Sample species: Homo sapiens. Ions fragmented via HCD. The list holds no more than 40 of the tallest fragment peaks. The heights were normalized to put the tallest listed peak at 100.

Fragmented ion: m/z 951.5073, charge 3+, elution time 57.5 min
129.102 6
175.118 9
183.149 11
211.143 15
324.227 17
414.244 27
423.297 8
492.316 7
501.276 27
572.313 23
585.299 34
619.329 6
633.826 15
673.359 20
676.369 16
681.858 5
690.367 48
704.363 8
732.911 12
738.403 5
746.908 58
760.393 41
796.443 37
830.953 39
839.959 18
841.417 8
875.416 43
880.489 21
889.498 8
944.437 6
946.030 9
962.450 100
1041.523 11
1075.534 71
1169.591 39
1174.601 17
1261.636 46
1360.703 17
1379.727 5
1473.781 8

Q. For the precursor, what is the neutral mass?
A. Evaluating 3 × (m/z − 1.00728) gives 2851.500 Da.

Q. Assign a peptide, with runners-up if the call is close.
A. KGEELFHSLQPLLVSVLSDSTASPAAR, probability 0.99

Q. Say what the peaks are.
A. y1 = 175.118; y4 = 414.244; y5 = 501.276; y6 = 572.313; y7 = 673.359; y8 = 760.393; y9 = 875.416; y10 = 962.450; y11 = 1075.534; y12 = 1174.601; y13 = 1261.636; y14 = 1360.703; y15 = 1473.781; b6 = 704.363; b7 = 841.417; b9 = 1041.523; b10 = 1169.591; b10^2 = 585.299; b11^2 = 633.826; b12 = 1379.727; b12^2 = 690.367; b13^2 = 746.908; b14^2 = 796.443; b15^2 = 839.959; b16^2 = 889.498; b17^2 = 946.030; y10-H2O = 944.437; b12-NH3^2 = 681.858; b15-H2O^2 = 830.953; b16-H2O^2 = 880.489; internal-PL-CO = 183.149; internal-PL = 211.143; internal-PLL = 324.227; internal-PLLV = 423.297

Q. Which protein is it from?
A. Interferon-related developmental regulator 2 (IFRD2, Q12894), residues 154 to 180.

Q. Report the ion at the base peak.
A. The peak at m/z 962.450 is the ion y10, which here means the last 10 residues (SDSTASPAAR), charge 1+.